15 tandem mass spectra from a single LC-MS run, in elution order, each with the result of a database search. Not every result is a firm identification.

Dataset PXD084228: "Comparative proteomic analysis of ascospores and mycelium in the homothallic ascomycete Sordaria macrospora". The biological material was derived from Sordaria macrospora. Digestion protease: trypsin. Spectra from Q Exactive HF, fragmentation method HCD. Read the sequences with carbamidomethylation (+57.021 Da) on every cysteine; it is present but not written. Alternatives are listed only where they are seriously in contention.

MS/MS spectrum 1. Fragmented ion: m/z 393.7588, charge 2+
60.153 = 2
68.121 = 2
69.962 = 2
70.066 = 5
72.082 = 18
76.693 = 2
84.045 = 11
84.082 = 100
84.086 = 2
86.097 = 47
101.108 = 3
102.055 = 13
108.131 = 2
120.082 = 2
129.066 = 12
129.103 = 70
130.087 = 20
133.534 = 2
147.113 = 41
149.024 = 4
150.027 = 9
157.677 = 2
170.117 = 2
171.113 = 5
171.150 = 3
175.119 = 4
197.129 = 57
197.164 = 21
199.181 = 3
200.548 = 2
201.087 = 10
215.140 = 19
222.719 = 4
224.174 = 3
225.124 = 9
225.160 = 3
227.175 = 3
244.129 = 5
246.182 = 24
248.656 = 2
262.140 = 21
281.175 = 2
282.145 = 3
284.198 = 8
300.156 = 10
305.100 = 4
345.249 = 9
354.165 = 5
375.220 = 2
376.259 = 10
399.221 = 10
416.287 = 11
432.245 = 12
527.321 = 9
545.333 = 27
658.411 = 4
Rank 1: KILGLDK (0.80); else KILGIDK (0.15)
Peak labels (top candidate): {"84.082": "imm K-NH3", "86.097": "imm L/I", "101.108": "a1", "129.103": "y1-H2O", "130.087": "y1-NH3", "147.113": "y1", "224.174": "b2-H2O", "225.160": "b2-NH3", "244.129": "y2-H2O", "262.140": "y2", "284.198": "int ILG", "375.220": "y3", "399.221": "int LGLD", "432.245": "y4", "527.321": "y5-H2O", "545.333": "y5", "658.411": "y6"}

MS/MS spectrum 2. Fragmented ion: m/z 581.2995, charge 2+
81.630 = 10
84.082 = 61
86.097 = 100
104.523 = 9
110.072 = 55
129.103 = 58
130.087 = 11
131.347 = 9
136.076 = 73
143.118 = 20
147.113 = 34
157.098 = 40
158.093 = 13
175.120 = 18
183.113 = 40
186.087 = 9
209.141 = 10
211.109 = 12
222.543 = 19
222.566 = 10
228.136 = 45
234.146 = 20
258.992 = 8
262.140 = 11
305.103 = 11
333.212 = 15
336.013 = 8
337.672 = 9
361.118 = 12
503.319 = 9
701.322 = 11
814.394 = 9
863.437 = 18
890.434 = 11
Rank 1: LNAACEAVVSK (0.90)
Mods: only the fixed ones; Bonds covered: 6 of 10; Protein match: V-type proton ATPase subunit C (SMACR_08457, A0A8S8ZI23); Location: 62-72
Peak labels: {"84.082": "imm K-NH3", "86.097": "imm L/I", "129.103": "y1-H2O", "130.087": "y1-NH3", "147.113": "y1", "211.109": "b2-NH3", "228.136": "b2", "234.146": "y2", "333.212": "y3", "361.118": "int ACE", "503.319": "y5", "863.437": "y8"}

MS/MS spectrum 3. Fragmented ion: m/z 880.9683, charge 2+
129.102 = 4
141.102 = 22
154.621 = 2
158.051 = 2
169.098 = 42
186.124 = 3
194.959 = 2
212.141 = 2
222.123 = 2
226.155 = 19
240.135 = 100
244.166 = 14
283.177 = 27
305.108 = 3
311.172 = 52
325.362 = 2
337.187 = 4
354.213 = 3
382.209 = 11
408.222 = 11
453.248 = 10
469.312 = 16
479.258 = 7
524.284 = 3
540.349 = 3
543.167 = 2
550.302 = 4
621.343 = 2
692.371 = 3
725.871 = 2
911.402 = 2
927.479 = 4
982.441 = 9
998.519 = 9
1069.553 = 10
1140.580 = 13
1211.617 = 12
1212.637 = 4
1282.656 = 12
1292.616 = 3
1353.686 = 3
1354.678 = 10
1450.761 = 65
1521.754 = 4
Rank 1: no reliable match

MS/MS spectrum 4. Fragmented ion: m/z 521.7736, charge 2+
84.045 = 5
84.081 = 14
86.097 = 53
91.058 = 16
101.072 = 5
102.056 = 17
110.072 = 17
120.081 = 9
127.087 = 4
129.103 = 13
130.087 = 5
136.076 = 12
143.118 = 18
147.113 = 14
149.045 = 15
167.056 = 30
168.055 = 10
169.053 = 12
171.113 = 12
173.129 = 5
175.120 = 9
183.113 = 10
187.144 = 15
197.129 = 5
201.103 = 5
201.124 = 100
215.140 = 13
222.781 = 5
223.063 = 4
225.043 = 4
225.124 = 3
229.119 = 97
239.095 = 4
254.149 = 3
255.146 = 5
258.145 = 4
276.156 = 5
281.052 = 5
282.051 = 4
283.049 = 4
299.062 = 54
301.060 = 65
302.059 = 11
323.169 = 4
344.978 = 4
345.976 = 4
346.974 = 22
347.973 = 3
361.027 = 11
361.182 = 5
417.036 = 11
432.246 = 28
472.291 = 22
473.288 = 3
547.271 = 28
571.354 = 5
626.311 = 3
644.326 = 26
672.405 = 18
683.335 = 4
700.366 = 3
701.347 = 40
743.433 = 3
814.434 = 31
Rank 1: unknown

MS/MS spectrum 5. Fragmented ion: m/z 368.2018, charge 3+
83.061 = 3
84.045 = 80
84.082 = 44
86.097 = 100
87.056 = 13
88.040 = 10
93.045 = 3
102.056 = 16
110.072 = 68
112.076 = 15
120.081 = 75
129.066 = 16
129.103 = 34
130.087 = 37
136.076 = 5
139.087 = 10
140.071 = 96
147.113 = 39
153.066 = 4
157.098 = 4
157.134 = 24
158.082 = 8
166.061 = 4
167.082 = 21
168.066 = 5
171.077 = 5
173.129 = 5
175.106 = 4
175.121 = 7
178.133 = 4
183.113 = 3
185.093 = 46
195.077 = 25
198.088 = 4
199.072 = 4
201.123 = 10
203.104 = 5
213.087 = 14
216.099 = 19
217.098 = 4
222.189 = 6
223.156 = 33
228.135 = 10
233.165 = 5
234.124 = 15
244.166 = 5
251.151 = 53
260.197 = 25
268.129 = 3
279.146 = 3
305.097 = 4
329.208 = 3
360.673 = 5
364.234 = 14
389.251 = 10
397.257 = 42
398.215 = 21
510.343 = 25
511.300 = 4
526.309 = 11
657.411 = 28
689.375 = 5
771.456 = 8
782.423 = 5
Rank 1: ETTNFLHIK (0.95)
Mods: none; Bonds covered: 6 of 8; Protein match: Glutathione S-transferase omega-like 2 (SMACR_01776, A0A8S9A670); Location: 376-384
Peak labels: {"84.045": "imm E-H2O", "84.082": "imm K-NH3", "86.097": "imm L/I", "87.056": "imm N", "102.056": "a1", "110.072": "imm H", "120.081": "imm F", "129.103": "y1-H2O", "130.087": "y1-NH3", "147.113": "y1", "203.104": "a2", "213.087": "b2-H2O", "260.197": "y2", "329.208": "y5++", "364.234": "int LHI", "397.257": "y3", "510.343": "y4", "511.300": "int FLHI", "657.411": "y5", "771.456": "y6"}

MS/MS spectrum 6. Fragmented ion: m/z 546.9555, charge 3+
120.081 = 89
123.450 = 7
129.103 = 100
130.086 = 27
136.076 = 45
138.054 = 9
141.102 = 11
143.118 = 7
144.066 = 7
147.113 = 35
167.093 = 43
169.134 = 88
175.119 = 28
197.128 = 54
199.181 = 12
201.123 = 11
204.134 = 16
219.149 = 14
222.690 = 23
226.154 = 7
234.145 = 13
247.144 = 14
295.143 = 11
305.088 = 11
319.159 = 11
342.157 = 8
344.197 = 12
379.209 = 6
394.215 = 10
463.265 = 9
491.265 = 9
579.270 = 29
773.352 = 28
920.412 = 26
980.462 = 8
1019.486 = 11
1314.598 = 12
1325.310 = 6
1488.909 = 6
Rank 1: unidentified

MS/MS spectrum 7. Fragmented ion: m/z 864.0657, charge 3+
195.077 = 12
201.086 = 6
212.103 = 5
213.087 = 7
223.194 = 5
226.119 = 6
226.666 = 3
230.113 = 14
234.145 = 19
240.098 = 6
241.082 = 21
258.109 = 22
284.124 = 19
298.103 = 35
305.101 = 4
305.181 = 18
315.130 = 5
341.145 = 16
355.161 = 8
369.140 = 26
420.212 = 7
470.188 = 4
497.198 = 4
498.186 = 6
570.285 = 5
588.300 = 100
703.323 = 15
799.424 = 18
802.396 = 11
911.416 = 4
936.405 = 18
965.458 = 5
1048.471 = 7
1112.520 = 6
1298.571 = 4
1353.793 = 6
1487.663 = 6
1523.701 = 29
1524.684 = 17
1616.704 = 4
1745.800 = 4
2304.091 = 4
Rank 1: unknown

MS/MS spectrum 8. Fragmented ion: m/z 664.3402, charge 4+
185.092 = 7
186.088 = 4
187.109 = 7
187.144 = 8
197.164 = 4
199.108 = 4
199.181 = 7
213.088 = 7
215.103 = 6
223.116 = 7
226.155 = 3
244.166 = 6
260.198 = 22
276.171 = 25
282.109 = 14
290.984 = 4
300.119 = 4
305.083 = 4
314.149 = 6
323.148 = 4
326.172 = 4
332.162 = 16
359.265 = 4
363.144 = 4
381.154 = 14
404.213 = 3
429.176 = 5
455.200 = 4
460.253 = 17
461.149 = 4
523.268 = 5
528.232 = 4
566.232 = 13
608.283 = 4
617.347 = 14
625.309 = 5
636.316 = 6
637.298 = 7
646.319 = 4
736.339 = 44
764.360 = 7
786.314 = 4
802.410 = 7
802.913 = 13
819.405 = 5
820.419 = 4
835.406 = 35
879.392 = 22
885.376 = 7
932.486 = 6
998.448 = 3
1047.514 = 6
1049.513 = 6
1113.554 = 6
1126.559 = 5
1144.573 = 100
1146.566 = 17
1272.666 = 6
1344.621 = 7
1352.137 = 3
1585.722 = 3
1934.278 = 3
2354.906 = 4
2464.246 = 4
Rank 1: no confident match

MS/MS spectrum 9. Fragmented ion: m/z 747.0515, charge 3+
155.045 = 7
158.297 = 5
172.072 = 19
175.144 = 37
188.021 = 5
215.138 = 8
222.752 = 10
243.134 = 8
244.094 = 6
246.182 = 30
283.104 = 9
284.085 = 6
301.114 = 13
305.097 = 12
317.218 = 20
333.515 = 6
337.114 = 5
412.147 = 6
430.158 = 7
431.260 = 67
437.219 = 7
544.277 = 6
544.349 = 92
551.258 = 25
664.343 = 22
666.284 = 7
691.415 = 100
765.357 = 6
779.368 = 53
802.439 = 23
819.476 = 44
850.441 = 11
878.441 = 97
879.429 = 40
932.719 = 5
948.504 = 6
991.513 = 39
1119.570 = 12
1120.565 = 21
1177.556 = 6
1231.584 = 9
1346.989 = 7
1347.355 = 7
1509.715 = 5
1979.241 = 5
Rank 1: unassigned

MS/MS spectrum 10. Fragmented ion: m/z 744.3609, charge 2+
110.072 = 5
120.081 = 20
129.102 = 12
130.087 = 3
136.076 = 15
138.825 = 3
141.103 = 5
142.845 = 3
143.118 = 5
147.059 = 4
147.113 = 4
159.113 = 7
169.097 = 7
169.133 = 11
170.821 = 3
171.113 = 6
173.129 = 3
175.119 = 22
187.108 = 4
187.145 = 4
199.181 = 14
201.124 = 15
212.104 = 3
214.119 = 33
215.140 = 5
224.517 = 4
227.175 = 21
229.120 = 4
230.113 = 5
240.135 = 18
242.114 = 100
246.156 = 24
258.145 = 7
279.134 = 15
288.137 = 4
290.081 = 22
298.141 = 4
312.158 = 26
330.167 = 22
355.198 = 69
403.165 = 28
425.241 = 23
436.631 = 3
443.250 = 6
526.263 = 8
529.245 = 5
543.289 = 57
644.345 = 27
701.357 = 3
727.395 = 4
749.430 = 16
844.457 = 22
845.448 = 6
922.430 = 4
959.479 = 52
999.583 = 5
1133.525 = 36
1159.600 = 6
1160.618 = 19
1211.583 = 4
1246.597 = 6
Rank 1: unknown

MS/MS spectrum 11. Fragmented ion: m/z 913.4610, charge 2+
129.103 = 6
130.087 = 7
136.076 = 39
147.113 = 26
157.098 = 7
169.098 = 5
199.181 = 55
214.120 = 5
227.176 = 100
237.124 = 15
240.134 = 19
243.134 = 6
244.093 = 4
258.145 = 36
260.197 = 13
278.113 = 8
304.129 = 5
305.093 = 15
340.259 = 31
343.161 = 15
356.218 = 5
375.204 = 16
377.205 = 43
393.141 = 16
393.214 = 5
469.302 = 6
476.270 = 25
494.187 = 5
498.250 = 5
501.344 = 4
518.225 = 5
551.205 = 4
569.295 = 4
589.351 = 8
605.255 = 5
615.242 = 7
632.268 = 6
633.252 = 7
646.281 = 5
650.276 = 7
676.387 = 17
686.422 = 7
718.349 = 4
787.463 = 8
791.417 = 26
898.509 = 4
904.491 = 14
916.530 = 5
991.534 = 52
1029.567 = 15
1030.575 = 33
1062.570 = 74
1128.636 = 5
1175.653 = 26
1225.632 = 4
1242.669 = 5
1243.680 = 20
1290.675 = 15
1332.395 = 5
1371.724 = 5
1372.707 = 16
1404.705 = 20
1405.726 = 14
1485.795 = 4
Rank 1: unknown

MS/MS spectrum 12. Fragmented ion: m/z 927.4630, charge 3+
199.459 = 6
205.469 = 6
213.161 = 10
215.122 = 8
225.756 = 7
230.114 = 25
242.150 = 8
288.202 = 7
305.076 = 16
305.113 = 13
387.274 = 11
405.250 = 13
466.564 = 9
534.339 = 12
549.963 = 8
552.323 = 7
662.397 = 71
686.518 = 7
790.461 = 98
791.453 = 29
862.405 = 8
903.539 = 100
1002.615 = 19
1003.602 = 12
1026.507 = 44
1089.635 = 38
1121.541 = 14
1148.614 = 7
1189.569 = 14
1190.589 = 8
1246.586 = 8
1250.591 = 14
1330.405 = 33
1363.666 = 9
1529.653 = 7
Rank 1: none found

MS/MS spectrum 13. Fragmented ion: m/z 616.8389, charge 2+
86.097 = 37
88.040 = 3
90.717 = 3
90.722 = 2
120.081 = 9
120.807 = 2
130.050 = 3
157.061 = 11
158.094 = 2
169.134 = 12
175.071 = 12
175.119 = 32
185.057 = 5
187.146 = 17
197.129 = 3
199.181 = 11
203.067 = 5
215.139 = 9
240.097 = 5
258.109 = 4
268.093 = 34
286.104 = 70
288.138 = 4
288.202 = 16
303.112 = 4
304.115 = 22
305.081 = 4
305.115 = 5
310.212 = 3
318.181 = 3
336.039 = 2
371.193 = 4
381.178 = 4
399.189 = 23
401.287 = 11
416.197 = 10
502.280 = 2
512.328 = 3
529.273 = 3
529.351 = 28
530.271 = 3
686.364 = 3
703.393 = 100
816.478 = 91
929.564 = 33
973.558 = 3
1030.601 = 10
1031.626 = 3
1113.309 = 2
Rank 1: unassigned

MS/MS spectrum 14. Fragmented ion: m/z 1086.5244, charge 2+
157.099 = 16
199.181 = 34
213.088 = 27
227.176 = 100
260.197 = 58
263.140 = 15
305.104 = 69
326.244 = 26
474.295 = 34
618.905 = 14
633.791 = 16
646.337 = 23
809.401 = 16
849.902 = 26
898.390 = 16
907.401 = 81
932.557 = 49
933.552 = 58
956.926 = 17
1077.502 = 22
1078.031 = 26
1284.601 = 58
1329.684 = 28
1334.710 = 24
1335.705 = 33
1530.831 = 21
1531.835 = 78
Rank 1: not identified

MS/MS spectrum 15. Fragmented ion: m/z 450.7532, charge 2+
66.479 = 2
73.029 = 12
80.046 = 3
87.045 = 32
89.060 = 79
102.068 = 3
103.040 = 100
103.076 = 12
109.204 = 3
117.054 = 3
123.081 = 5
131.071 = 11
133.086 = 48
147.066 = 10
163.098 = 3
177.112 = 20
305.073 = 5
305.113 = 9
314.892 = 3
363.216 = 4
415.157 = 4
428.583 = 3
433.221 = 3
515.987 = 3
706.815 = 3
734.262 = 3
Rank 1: unassigned